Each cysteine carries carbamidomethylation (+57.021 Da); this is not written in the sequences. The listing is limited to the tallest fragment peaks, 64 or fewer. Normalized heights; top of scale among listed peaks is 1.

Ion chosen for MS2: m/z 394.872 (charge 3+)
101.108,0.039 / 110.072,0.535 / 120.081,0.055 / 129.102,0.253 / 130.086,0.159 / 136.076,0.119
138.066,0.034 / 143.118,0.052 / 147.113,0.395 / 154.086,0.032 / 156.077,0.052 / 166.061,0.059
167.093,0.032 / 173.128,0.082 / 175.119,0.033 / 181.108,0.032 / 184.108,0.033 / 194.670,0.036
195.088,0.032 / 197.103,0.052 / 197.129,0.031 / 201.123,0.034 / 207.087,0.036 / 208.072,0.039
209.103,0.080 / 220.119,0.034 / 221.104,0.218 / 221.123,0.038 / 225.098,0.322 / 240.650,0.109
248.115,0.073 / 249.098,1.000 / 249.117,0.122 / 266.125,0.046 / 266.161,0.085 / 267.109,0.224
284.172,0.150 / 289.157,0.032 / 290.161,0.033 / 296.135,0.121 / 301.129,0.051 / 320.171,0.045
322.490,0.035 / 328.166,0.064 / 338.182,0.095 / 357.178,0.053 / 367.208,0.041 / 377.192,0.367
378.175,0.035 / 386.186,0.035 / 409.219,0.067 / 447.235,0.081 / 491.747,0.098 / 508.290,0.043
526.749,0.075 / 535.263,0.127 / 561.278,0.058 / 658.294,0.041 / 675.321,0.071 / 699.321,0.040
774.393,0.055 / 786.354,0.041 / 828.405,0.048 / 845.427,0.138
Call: LSHAVNNYHK 0.99
Mods: none
Formula: C52H79N17O15
Intensity explained: 46%
Protein match: Apolipoprotein B-100 (APOB, P04114)
Peak labels:
101.108,immonium K
110.072,immonium H
129.102,y1-H2O
130.086,y1-NH3
136.076,immonium Y
147.113,y1
173.128,a2
201.123,b2
266.161,y2-H2O
284.172,y2
296.135,internal-SHA
320.171,b3-H2O
328.166,y8+++
338.182,b3
357.178,y9+++
409.219,b4
447.235,y3
491.747,y8++
508.290,b5
526.749,y9-NH3++
535.263,y9++
561.278,y4
658.294,y5-NH3
675.321,y5
774.393,y6
828.405,y7-NH3
845.427,y7

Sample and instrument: Organism of origin: Homo sapiens. Conditions of this sample: material: blood plasma. Acquired with HCD fragmentation.